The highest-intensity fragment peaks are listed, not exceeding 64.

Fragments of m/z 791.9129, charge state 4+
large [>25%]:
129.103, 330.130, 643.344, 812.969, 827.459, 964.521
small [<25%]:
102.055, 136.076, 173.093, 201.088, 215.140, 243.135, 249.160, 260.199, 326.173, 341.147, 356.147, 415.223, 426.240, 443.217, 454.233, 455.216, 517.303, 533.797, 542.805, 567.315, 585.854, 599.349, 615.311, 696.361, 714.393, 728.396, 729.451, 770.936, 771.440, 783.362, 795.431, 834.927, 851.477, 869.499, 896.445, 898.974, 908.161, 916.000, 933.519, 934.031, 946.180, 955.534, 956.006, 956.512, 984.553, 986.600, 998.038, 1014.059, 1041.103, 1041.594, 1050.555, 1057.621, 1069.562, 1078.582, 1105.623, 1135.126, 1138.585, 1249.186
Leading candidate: AEEIPENIIEVPEEVSEAAEKVEEKLKI
Estimated probability: 90%
Modified residues: none
Calculated monoisotopic mass: 3163.6388 Da
Explained intensity: 54%
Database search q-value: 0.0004
Organism: Methanococcus maripaludis
Assigned peaks: 964.521 y17 2+; 330.130 b3; 643.344 y17 3+; 201.088 b2; 1078.582 y19 2+; 696.361 int PENIIE; 1135.126 y20 2+; 260.199 y2; 341.147 int PEN; 783.362 b7; 896.445 b8; 454.233 int IPEN; 173.093 a2; 443.217 b4; 908.161 y24 3+; 1014.059 y18 2+; 243.135 int EI; 215.140 int EI-CO; 956.512 y17-NH3 2+ isotope; 955.534 y17-H2O 2+; 102.055 imm E; 415.223 a4; 1138.585 b10; 455.216 int EVPE; 326.173 int EVP; 851.477 y15 2+; 916.000 y16 2+; 956.006 y17-NH3 2+; 1069.562 y19-H2O 2+; 356.147 int PEE

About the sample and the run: Species in the dataset: Nitratidesulfovibrio vulgaris str. Hildenborough and Methanococcus maripaludis S2. Sample details: material: whole cells; medium: CCMA medium, anaerobic, 37 °C; time: stationary phase. The peptides result from digestion with trypsin. Measured on Orbitrap Exploris 480 (HCD).